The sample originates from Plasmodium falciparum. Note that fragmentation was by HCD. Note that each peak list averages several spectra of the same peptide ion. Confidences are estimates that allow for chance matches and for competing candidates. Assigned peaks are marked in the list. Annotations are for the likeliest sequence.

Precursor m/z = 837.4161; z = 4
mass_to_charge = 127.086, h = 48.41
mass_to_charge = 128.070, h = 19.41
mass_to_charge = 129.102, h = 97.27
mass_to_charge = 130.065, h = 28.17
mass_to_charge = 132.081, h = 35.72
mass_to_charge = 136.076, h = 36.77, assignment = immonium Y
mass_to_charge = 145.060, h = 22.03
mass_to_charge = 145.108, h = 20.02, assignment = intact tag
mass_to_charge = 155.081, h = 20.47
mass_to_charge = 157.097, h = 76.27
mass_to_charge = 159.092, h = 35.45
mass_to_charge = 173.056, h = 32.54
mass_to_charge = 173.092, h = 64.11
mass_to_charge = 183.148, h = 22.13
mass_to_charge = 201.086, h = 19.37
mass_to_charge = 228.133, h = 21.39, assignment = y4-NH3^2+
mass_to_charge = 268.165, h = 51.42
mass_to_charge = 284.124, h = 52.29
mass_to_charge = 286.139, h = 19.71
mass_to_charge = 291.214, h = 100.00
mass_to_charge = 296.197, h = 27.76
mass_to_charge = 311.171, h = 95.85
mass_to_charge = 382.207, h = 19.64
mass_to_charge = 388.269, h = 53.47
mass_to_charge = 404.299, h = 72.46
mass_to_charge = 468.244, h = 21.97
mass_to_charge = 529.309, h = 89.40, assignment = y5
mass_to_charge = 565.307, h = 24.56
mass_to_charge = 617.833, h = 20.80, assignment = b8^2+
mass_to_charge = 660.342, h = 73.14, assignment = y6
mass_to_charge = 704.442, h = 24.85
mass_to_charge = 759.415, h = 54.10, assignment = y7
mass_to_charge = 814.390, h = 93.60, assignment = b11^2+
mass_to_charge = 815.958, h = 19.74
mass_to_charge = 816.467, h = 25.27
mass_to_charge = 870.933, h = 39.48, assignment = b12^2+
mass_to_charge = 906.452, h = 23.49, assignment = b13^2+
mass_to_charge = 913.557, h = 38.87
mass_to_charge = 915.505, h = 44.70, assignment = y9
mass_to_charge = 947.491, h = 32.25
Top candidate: (+144.10)-MLSELK(+144.10)DEYDDLAESEQFGVVMGTVPR [0.90]
Molecular formula: C140[13C]6H232N34[15N]2O49S2 | Calculated monoisotopic mass: 3345.6352 Da | Share of listed intensity explained: 30% | Bond coverage: 8 of 26 | Order not shown by the fragments: M1-E8, Y9-D11, E14-F18, G19-V20, G23-R27